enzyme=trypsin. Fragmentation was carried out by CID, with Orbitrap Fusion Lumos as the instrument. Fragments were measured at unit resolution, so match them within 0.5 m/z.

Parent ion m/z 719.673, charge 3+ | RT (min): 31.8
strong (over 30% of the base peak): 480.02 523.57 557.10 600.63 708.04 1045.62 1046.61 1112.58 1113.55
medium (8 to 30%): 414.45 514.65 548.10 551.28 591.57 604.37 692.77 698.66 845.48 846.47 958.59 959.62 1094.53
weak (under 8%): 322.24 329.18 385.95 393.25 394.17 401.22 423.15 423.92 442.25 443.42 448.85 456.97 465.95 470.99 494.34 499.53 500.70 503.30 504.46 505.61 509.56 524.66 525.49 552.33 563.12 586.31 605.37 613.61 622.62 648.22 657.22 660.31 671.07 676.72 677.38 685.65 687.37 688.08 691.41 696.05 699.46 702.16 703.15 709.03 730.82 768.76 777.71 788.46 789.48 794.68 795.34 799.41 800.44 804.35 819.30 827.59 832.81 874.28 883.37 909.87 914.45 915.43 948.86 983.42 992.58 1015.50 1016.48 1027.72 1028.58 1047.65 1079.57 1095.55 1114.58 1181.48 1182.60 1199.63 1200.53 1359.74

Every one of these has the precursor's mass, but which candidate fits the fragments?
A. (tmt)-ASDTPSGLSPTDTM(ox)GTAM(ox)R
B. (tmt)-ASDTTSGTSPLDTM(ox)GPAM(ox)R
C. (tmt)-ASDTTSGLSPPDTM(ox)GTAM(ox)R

Option: A; peptide: (tmt)-ASDTPSGLSPTDTM(ox)GTAM(ox)R.

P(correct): 99%
Annotation:
393.25 y3
394.17 y3 13C
480.02 b8++
503.30 b3
514.65 b9-H2O++
523.57 b9++
551.28 y5
552.33 y5 13C
557.10 y10++
591.57 y11-H2O++
600.63 y11++
604.37 b4
605.37 b4 13C
788.46 b6
799.41 y7
800.44 y7 13C
845.48 b7
914.45 y8
915.43 y8 13C
958.59 b8
1015.50 y9
1045.62 b9
1094.53 y10-H2O
1112.58 y10
1199.63 y11